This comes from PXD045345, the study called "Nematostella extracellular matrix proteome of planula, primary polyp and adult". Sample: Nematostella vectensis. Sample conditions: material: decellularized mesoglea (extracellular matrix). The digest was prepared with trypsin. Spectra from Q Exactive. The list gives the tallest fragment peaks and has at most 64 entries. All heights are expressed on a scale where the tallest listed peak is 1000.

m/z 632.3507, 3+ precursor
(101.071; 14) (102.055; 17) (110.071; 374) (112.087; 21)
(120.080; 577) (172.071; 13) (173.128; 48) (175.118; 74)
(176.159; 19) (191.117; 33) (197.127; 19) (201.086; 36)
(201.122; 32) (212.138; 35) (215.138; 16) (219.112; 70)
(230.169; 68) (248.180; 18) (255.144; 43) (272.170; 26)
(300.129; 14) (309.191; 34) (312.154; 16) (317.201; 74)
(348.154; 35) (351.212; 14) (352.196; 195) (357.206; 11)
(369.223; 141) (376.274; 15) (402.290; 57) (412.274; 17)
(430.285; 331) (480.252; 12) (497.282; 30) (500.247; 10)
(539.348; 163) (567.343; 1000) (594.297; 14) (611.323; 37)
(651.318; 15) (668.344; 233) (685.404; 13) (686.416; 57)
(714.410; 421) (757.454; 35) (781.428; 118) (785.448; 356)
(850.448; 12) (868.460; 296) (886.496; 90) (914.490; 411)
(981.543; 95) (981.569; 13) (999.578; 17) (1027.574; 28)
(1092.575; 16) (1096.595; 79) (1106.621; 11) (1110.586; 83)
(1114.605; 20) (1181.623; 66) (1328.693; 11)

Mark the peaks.
175.118 y1, 272.170 y2, 369.223 y3, 497.282 y4, 611.323 y5, 668.344 y6, 781.428 y7, 868.460 y8, 981.543 y9, 1110.586 y10, 1181.623 y11, 1328.693 y12, 317.201 b1, 430.285 b2, 567.343 b3, 714.410 b4, 785.448 b5, 914.490 b6, 1027.574 b7, 1114.605 b8, 255.144 y2-NH3, 351.212 y3-H2O, 352.196 y3-NH3, 480.252 y4-NH3, 594.297 y5-NH3, 651.318 y6-NH3, 850.448 y8-H2O, 1092.575 y10-H2O, 412.274 b2-H2O, 1096.595 b8-H2O, 402.290 a2, 539.348 a3, 686.416 a4, 757.454 a5, 886.496 a6, 999.578 a7, 172.071 GN internal, 173.128 IS-CO internal, 191.117 FA-CO internal, 201.086 AE internal, 201.122 IS internal, 219.112 FA internal, 300.129 GNQ internal, 348.154 FAE internal, 101.071 imm. Q, 102.055 imm. E, 110.071 imm. H, 112.087 imm. R-NH3, 120.080 imm. F, 230.169 tag ion

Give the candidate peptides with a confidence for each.
1. [+229.1629]-SIHFAEISLGNQPPR - near certain

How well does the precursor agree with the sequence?
That is an error of +2.0 ppm, since the calculated m/z is 632.3494.

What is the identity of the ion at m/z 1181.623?
You are looking at y11 at m/z 1181.623, which corresponds to the last 11 residues (AEISLGNQPPR), charge 1+.

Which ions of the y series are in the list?
y1, y2, y3, y4, y5, y6, y7, y8, y9, y10, y11 and y12.